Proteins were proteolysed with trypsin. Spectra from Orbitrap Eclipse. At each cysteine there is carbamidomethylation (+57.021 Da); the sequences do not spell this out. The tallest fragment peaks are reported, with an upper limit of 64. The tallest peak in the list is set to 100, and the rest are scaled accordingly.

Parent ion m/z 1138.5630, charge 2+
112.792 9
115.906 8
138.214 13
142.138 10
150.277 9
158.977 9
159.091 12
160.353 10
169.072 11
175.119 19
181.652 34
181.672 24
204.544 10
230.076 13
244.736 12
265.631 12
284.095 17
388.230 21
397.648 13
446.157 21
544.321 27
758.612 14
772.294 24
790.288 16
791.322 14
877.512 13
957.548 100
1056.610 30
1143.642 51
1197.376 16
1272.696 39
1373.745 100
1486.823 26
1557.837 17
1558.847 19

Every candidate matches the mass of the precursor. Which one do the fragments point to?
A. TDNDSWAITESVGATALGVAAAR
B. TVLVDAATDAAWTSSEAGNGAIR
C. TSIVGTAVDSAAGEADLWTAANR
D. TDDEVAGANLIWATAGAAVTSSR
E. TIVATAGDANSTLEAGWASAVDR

Which one? A, TDNDSWAITESVGATALGVAAAR. The counts of b and y ions that match are 12 for A, 1 for B, 1 for C, 1 for D and 1 for E.

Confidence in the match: 0.99
Fragment assignments: immonium W (159.09); y1 (175.12); int(DN) (230.08); y4 (388.23); b4 (446.16); y6 (544.32); b7-H2O (772.29); b7 (790.29); y11 (957.55); y12 (1056.61); y13 (1143.64); y14 (1272.70); y15 (1373.75); y16 (1486.82); y17 (1557.84); y17 M+1 (1558.85)